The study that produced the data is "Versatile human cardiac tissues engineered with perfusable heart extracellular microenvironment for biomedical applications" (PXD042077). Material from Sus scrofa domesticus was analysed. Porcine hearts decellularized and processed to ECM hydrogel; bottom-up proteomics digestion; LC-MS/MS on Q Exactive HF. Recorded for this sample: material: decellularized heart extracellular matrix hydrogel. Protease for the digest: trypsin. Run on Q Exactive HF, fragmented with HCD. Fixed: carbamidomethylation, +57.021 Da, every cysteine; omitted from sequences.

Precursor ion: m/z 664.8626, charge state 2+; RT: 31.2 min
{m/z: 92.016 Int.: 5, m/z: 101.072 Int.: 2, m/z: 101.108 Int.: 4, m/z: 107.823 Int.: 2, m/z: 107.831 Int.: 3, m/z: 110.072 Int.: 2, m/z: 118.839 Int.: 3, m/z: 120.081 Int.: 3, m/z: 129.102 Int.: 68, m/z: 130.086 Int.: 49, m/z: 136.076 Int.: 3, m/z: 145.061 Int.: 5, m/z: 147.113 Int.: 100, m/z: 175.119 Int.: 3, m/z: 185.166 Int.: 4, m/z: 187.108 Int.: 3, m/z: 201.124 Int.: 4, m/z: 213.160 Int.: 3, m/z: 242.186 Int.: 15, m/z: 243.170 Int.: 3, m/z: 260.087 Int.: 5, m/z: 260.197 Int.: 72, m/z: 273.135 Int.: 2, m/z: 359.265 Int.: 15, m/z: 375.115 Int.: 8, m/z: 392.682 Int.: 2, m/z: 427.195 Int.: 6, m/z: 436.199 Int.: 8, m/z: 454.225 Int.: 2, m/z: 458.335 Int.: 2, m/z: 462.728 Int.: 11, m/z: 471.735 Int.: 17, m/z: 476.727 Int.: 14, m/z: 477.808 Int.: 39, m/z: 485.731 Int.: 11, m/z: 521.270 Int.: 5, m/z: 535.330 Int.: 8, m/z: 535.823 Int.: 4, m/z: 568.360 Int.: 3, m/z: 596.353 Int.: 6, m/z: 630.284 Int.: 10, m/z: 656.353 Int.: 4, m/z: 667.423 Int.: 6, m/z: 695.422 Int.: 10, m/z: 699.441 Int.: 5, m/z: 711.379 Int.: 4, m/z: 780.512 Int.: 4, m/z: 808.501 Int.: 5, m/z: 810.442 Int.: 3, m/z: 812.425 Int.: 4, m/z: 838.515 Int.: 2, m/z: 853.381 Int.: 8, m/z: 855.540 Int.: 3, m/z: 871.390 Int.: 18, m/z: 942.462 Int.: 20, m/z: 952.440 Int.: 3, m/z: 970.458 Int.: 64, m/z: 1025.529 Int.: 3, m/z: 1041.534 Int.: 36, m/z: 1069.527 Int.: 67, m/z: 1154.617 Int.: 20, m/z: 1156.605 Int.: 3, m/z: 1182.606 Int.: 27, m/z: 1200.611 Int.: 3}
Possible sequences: {"SGDDVRGPSVVLK": 0.99}
PTMs: none
Molecular formula: C56H97N17O20
Calculated monoisotopic mass: 1327.7096 Da
Mass error: +0.8 ppm
Share of listed intensity explained: 84%
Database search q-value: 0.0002
Precursor neutral mass: 1327.711 Da
Order not fixed by the main ion series: S1-G2, G7-P8
Ions assigned:
{m/z: 92.016 Int.: 5 none, m/z: 101.072 Int.: 2 none, m/z: 101.108 Int.: 4 imm K, m/z: 107.823 Int.: 2 none, m/z: 107.831 Int.: 3 none, m/z: 110.072 Int.: 2 none, m/z: 118.839 Int.: 3 none, m/z: 120.081 Int.: 3 none, m/z: 129.102 Int.: 68 y1-H2O, m/z: 130.086 Int.: 49 y1-NH3, m/z: 136.076 Int.: 3 none, m/z: 145.061 Int.: 5 b2, m/z: 147.113 Int.: 100 y1, m/z: 175.119 Int.: 3 none, m/z: 185.166 Int.: 4 VL-CO internal, m/z: 187.108 Int.: 3 SV internal, m/z: 201.124 Int.: 4 none, m/z: 213.160 Int.: 3 VL internal, m/z: 242.186 Int.: 15 y2-H2O, m/z: 243.170 Int.: 3 y2-NH3, m/z: 260.087 Int.: 5 b3, m/z: 260.197 Int.: 72 y2, m/z: 273.135 Int.: 2 none, m/z: 359.265 Int.: 15 y3, m/z: 375.115 Int.: 8 b4, m/z: 392.682 Int.: 2 b8^2+, m/z: 427.195 Int.: 6 b9-H2O^2+, m/z: 436.199 Int.: 8 b9^2+, m/z: 454.225 Int.: 2 none, m/z: 458.335 Int.: 2 y4, m/z: 462.728 Int.: 11 none, m/z: 471.735 Int.: 17 none, m/z: 476.727 Int.: 14 b10-H2O^2+, m/z: 477.808 Int.: 39 y9^2+, m/z: 485.731 Int.: 11 b10^2+, m/z: 521.270 Int.: 5 none, m/z: 535.330 Int.: 8 none, m/z: 535.823 Int.: 4 none, m/z: 568.360 Int.: 3 none, m/z: 596.353 Int.: 6 none, m/z: 630.284 Int.: 10 b6, m/z: 656.353 Int.: 4 prec-NH3^2+, m/z: 667.423 Int.: 6 none, m/z: 695.422 Int.: 10 none, m/z: 699.441 Int.: 5 y7, m/z: 711.379 Int.: 4 none, m/z: 780.512 Int.: 4 none, m/z: 808.501 Int.: 5 none, m/z: 810.442 Int.: 3 none, m/z: 812.425 Int.: 4 none, m/z: 838.515 Int.: 2 y8-NH3, m/z: 853.381 Int.: 8 b9-H2O, m/z: 855.540 Int.: 3 y8, m/z: 871.390 Int.: 18 b9, m/z: 942.462 Int.: 20 a10, m/z: 952.440 Int.: 3 b10-H2O, m/z: 970.458 Int.: 64 b10, m/z: 1025.529 Int.: 3 none, m/z: 1041.534 Int.: 36 a11, m/z: 1069.527 Int.: 67 b11, m/z: 1154.617 Int.: 20 a12, m/z: 1156.605 Int.: 3 none, m/z: 1182.606 Int.: 27 b12, m/z: 1200.611 Int.: 3 none}